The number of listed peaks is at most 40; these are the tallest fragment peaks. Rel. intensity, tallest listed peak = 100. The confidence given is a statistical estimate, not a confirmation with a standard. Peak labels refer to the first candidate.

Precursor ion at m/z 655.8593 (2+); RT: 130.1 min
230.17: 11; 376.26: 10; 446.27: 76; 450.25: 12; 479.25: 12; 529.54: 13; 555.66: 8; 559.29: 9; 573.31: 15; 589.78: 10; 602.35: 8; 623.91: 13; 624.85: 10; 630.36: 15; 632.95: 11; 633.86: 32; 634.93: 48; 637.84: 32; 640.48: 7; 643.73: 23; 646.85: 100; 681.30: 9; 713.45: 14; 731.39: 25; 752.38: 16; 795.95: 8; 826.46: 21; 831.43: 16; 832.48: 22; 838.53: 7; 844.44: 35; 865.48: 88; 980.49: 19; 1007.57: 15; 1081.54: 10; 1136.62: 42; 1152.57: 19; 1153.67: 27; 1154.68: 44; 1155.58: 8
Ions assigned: 646.85 [prec-H2O(2+)]; 865.48 [y7]; 446.27 [b2]; 1136.62 [b8]; 844.44 [b6]; 731.39 [b5]; 826.46 [b6-H2O]; 980.49 [y8]; 752.38 [y6]; 630.36 [b4]; 1007.57 [b7]; 713.45 [b5-H2O]; 450.25 [y3-NH3]; 559.29 [b3]; 681.30 [y5]; 602.35 [a4]
Candidates, best first: {"[+229.1629]-TDLATIYER": 0.99}
PTMs: a TMT 6/10/11-plex tag on the N-terminus; Elemental formula: C55[13C]4H96N13[15N]O19; Mass error: -3.1 ppm; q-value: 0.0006; Residues whose order the peaks leave open: none

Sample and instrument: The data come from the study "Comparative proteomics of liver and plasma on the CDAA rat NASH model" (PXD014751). The sample material stems from Rattus norvegicus. Liver homogenised, or plasma depleted of six abundant proteins; SDS denaturation, TCEP/iodoacetamide, acetone precipitation, trypsin/LysC digest, TMT labelling, high-pH reversed-phase fractionation into 8 fractions; nanoLC C18 75 cm, Orbitrap Fusion Lumos SPS-MS3. Sample conditions: strain: Han Wistar (RjHan:WI); time: 12 weeks on diet; diet: CDAA and CSAA animals mixed in one TMT plex. Digestion enzyme: trypsin. Instrument: Orbitrap Fusion Lumos; fragmentation: CID. Expect fragment mass errors of up to 0.5 m/z.